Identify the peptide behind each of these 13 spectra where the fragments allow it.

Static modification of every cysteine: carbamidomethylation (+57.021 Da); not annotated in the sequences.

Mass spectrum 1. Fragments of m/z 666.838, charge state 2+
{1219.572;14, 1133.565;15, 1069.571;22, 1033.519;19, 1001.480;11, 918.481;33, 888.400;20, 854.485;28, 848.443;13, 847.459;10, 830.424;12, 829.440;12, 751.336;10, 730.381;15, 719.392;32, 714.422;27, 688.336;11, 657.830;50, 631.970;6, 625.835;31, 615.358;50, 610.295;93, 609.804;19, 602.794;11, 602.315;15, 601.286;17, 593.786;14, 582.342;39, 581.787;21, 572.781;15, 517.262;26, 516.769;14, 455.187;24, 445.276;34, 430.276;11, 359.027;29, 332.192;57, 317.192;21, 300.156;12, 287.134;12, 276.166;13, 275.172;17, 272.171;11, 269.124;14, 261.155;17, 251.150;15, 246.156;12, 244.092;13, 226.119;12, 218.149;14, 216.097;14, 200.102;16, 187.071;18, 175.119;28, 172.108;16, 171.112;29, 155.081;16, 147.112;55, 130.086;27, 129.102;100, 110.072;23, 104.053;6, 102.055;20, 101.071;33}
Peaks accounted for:
101.071 → imm Q
102.055 → imm E
110.072 → imm H
129.102 → y(1)-H2O
130.086 → y(1)-NH3
147.112 → y(1)
171.112 → b(2)
187.071 → internal GE
218.149 → y(2)
244.092 → internal GEG
251.150 → internal HL
275.172 → y(3)
300.156 → b(3)
332.192 → y(4)
445.276 → y(5)
517.262 → y(10)++
572.781 → y(11)-H2O++
581.787 → y(11)++
582.342 → y(6)
593.786 → b(12)++
601.286 → y(12)-H2O++
610.295 → y(12)++
657.830 → precursor-H2O++
719.392 → y(7)
751.336 → b(7)
830.424 → y(8)-NH3
847.459 → y(8)
888.400 → b(8)
1001.480 → b(9)
1033.519 → y(10)
1219.572 → y(12)
Best hit: IGEGQ[Deamidated]QHHLGGAK (confidence 80%); IGEGQQ[Deamidated]HHLGGAK (confidence 20%)
Measured neutral mass: 1331.661 Da

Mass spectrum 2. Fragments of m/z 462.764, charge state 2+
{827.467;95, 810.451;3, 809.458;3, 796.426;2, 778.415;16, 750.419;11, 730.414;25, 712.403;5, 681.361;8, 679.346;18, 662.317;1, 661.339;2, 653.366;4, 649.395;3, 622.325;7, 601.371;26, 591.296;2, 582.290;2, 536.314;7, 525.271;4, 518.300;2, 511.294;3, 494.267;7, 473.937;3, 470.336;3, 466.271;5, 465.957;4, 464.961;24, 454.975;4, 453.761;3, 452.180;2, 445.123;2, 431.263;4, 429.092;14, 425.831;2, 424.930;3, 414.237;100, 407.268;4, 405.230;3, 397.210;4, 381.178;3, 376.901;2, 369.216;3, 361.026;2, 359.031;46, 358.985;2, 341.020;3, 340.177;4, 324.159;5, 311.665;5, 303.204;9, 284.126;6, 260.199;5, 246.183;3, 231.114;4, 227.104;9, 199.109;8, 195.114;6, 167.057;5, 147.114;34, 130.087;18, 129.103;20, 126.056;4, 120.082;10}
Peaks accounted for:
129.103 → y(1)-H2O
130.087 → y(1)-NH3
147.114 → y(1)
195.114 → b(2)
199.109 → internal PE-CO
227.104 → internal PE
246.183 → y(2)
284.126 → internal PEG
303.204 → y(3)
324.159 → b(3)
381.178 → b(4)
397.210 → internal PEGL
405.230 → y(8)-H2O++
414.237 → y(8)++
431.263 → y(4)
453.761 → precursor-H2O++
466.271 → a(5)
494.267 → b(5)
525.271 → internal PEGLQ
582.290 → internal PEGLQG
601.371 → y(6)
622.325 → b(6)
661.339 → b(7)-H2O
662.317 → b(7)-NH3
679.346 → b(7)
712.403 → y(7)-H2O
730.414 → y(7)
750.419 → a(8)
778.415 → b(8)
809.458 → y(8)-H2O
827.467 → y(8)
Best hit: PPEGLQGVK (confidence 99%)
Molecular formula: C41H69N11O13
Intensity explained: 71%
Backbone bonds with an ion: 8 of 8
Measured neutral mass: 923.513 Da

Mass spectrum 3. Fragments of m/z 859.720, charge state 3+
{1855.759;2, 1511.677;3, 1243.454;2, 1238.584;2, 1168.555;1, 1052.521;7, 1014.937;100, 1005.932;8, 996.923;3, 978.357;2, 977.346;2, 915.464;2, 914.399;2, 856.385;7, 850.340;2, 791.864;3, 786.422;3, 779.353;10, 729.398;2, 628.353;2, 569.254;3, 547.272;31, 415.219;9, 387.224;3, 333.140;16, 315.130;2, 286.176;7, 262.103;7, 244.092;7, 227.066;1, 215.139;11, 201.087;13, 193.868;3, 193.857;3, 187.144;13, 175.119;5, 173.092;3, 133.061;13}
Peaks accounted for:
173.092 → internal EA-CO
175.119 → y(1)
201.087 → internal EA
628.353 → y(5)
729.398 → y(6)
786.422 → y(7)
791.864 → y(15)++
856.385 → y(16)++
915.464 → y(8)
1005.932 → y(19)-H2O++
1014.937 → y(19)++
1052.521 → y(9)
1238.584 → y(11)
1511.677 → y(14)
Best hit: [Acetyl]-KSYKMADEAGSEADHEGTHSTKR (confidence 90%)
Molecular formula: C105H165N33O41S
Intensity explained: 52%
Backbone bonds with an ion: 11 of 22
Measured neutral mass: 2576.138 Da

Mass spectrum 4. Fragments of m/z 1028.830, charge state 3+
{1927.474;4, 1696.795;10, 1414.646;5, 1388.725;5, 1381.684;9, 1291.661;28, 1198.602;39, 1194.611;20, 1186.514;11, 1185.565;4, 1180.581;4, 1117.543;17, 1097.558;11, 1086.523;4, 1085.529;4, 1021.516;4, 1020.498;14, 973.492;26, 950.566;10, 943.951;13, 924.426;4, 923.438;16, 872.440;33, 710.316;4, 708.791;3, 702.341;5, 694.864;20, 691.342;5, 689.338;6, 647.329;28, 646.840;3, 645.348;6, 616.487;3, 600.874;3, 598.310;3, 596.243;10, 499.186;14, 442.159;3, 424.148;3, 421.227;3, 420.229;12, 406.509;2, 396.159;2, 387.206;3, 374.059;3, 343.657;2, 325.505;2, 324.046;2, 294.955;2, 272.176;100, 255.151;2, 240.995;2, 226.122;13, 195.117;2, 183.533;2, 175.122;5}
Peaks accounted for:
175.122 → y(1)
195.117 → internal PP
226.122 → b(2)
255.151 → y(2)-NH3
272.176 → y(2)
387.206 → y(3)
420.229 → b(4)
499.186 → internal PDGGDG
645.348 → b(6)
647.329 → y(5)
694.864 → y(12)++
872.440 → y(7)
943.951 → y(18)++
1020.498 → y(20)-NH3++
1085.529 → b(12)
1086.523 → b(12) iso1
1097.558 → y(9)
1180.581 → b(13)-H2O
1194.611 → y(10)
1198.602 → b(13)
1291.661 → y(11)
1388.725 → y(12)
1696.795 → b(19)
Best hit: PQPPPQGPDGGGLPDGGDGPPPPQPQPYDPR (confidence 90%)
Molecular formula: C136H198N38O45
Intensity explained: 68%
Backbone bonds with an ion: 14 of 30
Measured neutral mass: 3083.468 Da

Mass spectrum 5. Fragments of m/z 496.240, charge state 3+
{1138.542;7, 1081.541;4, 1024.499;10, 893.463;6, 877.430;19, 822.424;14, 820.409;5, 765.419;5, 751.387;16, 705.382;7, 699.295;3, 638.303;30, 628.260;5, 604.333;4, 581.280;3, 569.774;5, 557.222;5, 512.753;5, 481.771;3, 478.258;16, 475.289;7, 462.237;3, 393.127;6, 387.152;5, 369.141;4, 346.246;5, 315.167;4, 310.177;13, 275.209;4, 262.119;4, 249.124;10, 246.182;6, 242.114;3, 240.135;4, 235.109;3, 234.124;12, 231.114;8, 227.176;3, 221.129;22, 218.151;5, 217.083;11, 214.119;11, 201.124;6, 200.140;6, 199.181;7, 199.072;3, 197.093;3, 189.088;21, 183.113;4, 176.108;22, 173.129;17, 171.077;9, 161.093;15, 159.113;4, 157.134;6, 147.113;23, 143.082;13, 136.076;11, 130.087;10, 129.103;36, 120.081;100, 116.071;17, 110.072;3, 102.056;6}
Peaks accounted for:
102.056 → imm E
120.081 → imm F
129.103 → y(1)-H2O
130.087 → y(1)-NH3
147.113 → y(1)
221.129 → a(2)
231.114 → b(2)-H2O
249.124 → b(2)
275.209 → y(2)
315.167 → internal TVN
346.246 → y(3)
462.237 → b(4)
475.289 → y(4)
512.753 → y(9)++
569.774 → y(10)++
604.333 → y(5)
705.382 → y(6)
820.409 → y(7)
877.430 → y(8)
1024.499 → y(9)
1138.542 → y(10)
Best hit: FTVNFGDTEEAKK isolated at M+1 (confidence 85%); anything else (confidence 15%)
Molecular formula: C66H100N16O23
Intensity explained: 45%
Backbone bonds with an ion: 11 of 12
Measured neutral mass: 1485.698 Da (M+1 peak)

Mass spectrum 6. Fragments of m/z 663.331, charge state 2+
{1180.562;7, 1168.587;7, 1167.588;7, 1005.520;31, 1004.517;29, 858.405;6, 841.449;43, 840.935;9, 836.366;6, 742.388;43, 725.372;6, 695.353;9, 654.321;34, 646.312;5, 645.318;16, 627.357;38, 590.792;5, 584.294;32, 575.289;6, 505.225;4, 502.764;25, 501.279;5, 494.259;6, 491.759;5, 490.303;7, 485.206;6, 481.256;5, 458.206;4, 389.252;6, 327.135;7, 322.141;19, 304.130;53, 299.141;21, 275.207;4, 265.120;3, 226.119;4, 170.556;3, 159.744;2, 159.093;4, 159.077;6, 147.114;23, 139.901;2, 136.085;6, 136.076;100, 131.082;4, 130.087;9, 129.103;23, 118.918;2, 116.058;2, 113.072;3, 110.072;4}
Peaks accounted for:
110.072 → imm H
129.103 → y(1)-H2O
130.087 → y(1)-NH3
131.082 → a(2)
136.076 → imm Y
147.114 → y(1)
159.077 → b(2)
265.120 → internal TY
275.207 → y(2)
299.141 → internal YY-CO
304.130 → b(3)-H2O
322.141 → b(3)
327.135 → internal YY
389.252 → y(3)
481.256 → internal HTNK
485.206 → b(4)
490.303 → y(4)
502.764 → y(8)++
575.289 → y(9)-H2O++
584.294 → y(9)++
627.357 → y(5)
654.321 → precursor-H2O++
742.388 → y(6)
836.366 → b(7)
841.449 → y(7)
1004.517 → y(8)
1005.520 → y(8) iso1
1167.588 → y(9)
1168.587 → y(9) iso1
Best hit: GTYYVDHTNKK (confidence 99%)
Molecular formula: C59H88N16O19
Intensity explained: 84%
Backbone bonds with an ion: 9 of 10
Measured neutral mass: 1324.647 Da

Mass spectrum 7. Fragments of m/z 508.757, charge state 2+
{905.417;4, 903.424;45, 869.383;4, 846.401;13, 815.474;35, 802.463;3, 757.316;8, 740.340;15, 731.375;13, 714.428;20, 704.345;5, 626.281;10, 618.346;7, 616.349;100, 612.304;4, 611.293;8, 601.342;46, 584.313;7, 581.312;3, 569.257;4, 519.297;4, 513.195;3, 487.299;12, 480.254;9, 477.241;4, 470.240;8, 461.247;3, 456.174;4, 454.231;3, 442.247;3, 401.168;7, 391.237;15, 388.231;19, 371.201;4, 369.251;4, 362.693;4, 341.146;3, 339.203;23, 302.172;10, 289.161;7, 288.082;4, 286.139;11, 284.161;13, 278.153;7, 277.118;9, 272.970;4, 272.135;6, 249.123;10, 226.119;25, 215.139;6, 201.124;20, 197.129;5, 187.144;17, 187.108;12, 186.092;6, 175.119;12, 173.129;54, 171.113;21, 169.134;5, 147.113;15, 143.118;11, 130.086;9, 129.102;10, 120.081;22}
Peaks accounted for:
129.102 → y(1)-H2O
130.086 → y(1)-NH3
143.118 → a(2)
147.113 → y(1)
171.113 → b(2)
278.153 → y(2)
286.139 → b(3)
288.082 → internal GDD
339.203 → internal PQL
341.146 → internal DPQ
391.237 → y(3)
401.168 → b(4)
454.231 → internal DPQL
456.174 → internal DDPQ
470.240 → internal PQLM
519.297 → y(4)
616.349 → y(5)
626.281 → b(6)
731.375 → y(6)
846.401 → y(7)
903.424 → y(8)
Best hit: LGDDPQLMK (confidence 99%)
Molecular formula: C43H73N11O15S
Intensity explained: 41%
Backbone bonds with an ion: 8 of 8
Measured neutral mass: 1015.499 Da
Apparently also in the isolation window: SLTLNVVNR/2 at m/z 508.30, with y(1) 175.119, b(2) 201.124, y(2) 289.161, b(3) 302.172, y(3) 388.231, y(4) 487.299, y(5) 601.342, y(6) 714.428, y(7) 815.474

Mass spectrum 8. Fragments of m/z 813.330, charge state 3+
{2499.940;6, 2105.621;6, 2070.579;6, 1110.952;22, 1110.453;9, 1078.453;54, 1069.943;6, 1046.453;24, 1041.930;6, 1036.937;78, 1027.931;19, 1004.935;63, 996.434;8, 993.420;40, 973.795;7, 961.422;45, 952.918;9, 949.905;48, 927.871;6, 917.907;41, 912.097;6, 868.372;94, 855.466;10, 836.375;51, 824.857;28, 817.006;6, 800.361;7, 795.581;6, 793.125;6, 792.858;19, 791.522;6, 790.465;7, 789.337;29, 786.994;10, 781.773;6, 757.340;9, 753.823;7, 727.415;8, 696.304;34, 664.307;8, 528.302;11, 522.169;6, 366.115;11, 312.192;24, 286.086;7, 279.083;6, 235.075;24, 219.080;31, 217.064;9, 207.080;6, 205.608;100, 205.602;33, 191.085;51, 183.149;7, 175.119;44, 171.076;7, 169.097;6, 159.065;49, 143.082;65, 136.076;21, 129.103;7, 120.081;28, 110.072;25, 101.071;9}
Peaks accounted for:
136.076 → imm Y
191.085 → a(2)
219.080 → b(2)
366.115 → b(3)
522.169 → b(5)-H2O
696.304 → y(12)++
753.823 → y(13)++
789.337 → y(14)++
824.857 → y(15)++
868.372 → y(16)++
949.905 → y(17)++
993.420 → y(18)++
1027.931 → y(19)-H2O++
1036.937 → y(19)++
1078.453 → y(20)-CH4SO++
1110.453 → y(20)++
1110.952 → y(20)++ iso1
Best hit: SMM[Oxidation]SSYSAADRSMMSSYTADRS (confidence 70%); SM[Oxidation]MSSYSAADRSMMSSYTADRS (confidence 15%)
Measured neutral mass: 2436.968 Da

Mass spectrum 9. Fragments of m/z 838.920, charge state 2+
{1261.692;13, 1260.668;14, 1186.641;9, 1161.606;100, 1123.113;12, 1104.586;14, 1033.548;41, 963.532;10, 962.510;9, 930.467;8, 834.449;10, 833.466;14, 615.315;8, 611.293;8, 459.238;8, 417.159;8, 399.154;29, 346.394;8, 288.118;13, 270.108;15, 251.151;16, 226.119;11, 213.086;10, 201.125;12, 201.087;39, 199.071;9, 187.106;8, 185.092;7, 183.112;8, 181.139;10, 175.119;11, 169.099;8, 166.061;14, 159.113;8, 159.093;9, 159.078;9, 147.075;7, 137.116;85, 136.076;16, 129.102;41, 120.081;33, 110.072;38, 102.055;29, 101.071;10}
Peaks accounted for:
102.055 → a(1)
175.119 → y(1)
199.071 → b(2)-H2O
270.108 → b(3)-H2O
288.118 → b(3)
399.154 → b(4)-H2O
417.159 → b(4)
833.466 → y(7)
962.510 → y(8)
1033.548 → y(9)
1104.586 → y(10)
1161.606 → y(11)
1260.668 → y(12)
Best hit: Q[Deamidated]SAEVGAAETTLTELR (confidence 99%)
Molecular formula: C69H117N19O29
Intensity explained: 38%
Backbone bonds with an ion: 8 of 15
Measured neutral mass: 1675.825 Da

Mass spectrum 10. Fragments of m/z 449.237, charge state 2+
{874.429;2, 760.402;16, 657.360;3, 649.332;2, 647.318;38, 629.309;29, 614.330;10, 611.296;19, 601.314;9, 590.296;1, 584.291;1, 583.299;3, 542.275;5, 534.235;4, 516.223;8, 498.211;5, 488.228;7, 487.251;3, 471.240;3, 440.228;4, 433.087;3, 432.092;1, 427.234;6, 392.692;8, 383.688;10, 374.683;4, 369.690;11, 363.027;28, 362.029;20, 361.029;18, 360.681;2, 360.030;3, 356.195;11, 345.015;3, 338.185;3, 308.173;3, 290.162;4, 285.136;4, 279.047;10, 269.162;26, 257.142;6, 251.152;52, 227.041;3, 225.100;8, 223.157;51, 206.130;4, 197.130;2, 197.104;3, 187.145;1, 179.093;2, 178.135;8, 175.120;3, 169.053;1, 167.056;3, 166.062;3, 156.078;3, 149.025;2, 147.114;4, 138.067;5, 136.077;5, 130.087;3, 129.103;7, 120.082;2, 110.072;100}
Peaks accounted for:
110.072 → imm H
136.077 → imm Y
197.104 → internal SH-CO
223.157 → a(2)
225.100 → internal SH
251.152 → b(2)
269.162 → y(2)
290.162 → b(3)-H2O
308.173 → b(3)
338.185 → y(3)-H2O
356.195 → y(3)
374.683 → b(7)-H2O++
383.688 → b(7)++
427.234 → y(4)
440.228 → precursor-H2O++
471.240 → b(4)
542.275 → b(5)
590.296 → y(5)
601.314 → a(6)
611.296 → b(6)-H2O
629.309 → b(6)
647.318 → y(6)
760.402 → y(7)
Best hit: HLGYASHL (confidence 99%)
Molecular formula: C41H60N12O11
Intensity explained: 65%
Backbone bonds with an ion: 7 of 7
Measured neutral mass: 896.459 Da

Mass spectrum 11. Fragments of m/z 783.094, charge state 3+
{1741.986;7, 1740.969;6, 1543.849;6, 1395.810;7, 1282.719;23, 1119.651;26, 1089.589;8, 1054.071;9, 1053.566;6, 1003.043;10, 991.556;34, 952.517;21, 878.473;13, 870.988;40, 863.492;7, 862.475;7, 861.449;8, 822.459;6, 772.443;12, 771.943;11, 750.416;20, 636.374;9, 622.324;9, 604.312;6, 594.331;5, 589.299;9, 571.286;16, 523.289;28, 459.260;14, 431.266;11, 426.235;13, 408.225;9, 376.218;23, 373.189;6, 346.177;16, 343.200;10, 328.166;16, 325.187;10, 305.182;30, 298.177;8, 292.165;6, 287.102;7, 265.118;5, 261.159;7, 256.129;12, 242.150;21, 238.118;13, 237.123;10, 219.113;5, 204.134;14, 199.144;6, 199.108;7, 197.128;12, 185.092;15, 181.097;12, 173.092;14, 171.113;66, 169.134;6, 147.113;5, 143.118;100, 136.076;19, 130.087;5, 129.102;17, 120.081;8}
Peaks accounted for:
120.081 → imm F
129.102 → y(1)-H2O
130.087 → y(1)-NH3
147.113 → y(1)
173.092 → b(2)
204.134 → y(2)
305.182 → y(3)
376.218 → y(4)
523.289 → y(5)
636.374 → y(6)
750.416 → y(7)
822.459 → y(14)-H2O++
861.449 → y(8)-NH3
878.473 → y(8)
991.556 → y(9)
1053.566 → b(9)-H2O
Best hit: ATRDLEKEKQ[Deamidated]RLQNIFATGK (confidence 85%); ATRDLEKEKQRLQNIFATGK isolated at M+1 (confidence 5%)
Molecular formula: C101H171N31O33
Intensity explained: 26%
Backbone bonds with an ion: 10 of 19
Measured neutral mass: 2346.260 Da

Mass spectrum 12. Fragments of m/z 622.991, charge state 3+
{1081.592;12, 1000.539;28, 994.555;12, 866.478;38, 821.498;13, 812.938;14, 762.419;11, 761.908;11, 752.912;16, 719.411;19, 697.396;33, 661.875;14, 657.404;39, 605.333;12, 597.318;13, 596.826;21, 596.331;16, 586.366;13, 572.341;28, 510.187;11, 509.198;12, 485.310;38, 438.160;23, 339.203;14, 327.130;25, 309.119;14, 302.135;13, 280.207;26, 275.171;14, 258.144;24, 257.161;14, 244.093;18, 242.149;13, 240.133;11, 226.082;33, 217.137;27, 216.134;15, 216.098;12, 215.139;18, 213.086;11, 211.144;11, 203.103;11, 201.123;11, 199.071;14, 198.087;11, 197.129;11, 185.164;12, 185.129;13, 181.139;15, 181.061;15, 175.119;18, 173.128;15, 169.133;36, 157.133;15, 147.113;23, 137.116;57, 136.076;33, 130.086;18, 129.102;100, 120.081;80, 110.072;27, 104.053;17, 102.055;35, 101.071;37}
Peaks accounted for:
101.071 → imm Q
102.055 → a(1)
120.081 → imm F
129.102 → y(1)-H2O
130.086 → y(1)-NH3
147.113 → y(1)
216.098 → a(2)
226.082 → b(2)-H2O
244.093 → b(2)
257.161 → y(2)-H2O
258.144 → y(2)-NH3
275.171 → y(2)
302.135 → internal TEA
327.130 → b(3)-H2O
339.203 → internal PLQ
485.310 → y(4)
572.341 → y(5)
596.331 → y(10)-H2O++
596.826 → y(10)-NH3++
605.333 → y(10)++
661.875 → y(11)++
697.396 → y(12)++
719.411 → y(6)
752.912 → y(13)-H2O++
761.908 → y(13)++
866.478 → y(7)
994.555 → y(8)
1081.592 → y(9)
Best hit: Q[Deamidated]NTEALQSKFFSPLQK (confidence 80%); QN[Deamidated]TEALQSKFFSPLQK (confidence 20%)
Measured neutral mass: 1865.951 Da

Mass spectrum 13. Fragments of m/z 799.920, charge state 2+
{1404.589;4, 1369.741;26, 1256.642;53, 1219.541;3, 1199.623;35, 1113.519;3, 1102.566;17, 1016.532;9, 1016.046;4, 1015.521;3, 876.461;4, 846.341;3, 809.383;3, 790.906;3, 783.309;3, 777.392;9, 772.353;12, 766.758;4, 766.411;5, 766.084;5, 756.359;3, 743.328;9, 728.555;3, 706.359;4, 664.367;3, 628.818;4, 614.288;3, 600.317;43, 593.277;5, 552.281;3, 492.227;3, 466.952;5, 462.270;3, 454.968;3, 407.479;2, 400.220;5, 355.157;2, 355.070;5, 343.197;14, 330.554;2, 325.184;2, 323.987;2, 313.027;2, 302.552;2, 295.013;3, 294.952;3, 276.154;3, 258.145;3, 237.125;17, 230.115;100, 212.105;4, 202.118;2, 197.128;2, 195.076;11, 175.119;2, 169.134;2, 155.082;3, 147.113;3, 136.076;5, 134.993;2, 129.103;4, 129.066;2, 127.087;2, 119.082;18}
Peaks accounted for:
127.087 → internal GP-CO
129.103 → y(1)-H2O
147.113 → y(1)
155.082 → internal GP
202.118 → a(2)
212.105 → b(2)-H2O
230.115 → b(2)
258.145 → y(2)-H2O
276.154 → y(2)
325.184 → b(3)-H2O
343.197 → b(3)
400.220 → b(4)
492.227 → y(4)
593.277 → y(5)
600.317 → y(11)++
628.818 → y(12)++
706.359 → y(6)
777.392 → y(7)
790.906 → precursor-H2O++
876.461 → y(8)
1102.566 → y(10)
1199.623 → y(11)
1256.642 → y(12)
1369.741 → y(13)
Best hit: TQIGPPEVALTTDEK (confidence 99%)
Molecular formula: C69H115N17O26
Intensity explained: 66%
Backbone bonds with an ion: 11 of 14
Measured neutral mass: 1597.825 Da

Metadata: The sample was sourced from Homo sapiens. Peptides were fragmented with HCD.